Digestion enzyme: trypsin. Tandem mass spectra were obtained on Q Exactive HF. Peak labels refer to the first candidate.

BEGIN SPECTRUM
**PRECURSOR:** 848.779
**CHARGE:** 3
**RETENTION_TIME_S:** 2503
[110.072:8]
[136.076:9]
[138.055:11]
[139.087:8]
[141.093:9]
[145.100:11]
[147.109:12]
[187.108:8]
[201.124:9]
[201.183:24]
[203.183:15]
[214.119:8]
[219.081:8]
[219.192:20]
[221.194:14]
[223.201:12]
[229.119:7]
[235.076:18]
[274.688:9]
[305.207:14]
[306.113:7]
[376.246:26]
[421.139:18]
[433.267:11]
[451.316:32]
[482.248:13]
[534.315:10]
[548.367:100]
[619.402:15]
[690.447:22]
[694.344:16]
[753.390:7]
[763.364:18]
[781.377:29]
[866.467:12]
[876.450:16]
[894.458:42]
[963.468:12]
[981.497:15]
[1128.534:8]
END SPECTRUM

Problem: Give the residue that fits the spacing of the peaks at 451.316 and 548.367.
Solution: They sit 97.051 apart, and that matches proline (P) (residue mass 97.053).

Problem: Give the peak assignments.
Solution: [(451.316, "y1 +K(+304.21)"), (548.367, "y2 +P"), (274.688, "y2++"), (619.402, "y3 +A"), (690.447, "y4 +A"), (376.246, "b1 +(+304.21)-A"), (433.267, "b2 +G"), (534.315, "b3 +T"), (694.344, "b4 +C(+57.02)"), (781.377, "b5 +S"), (894.458, "b6 +I"), (981.497, "b7 +S"), (1128.534, "b8 +M(+15.99)"), (763.364, "b5-H2O"), (876.450, "b6-H2O"), (963.468, "b7-H2O"), (866.467, "a6"), (201.124, "internal-SI")]

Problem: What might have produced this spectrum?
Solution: (+304.21)-AGTC(+57.02)SISM(+15.99)ADVDLNVAAPK(+304.21)
Match probability: 99%
Close rivals: nothing close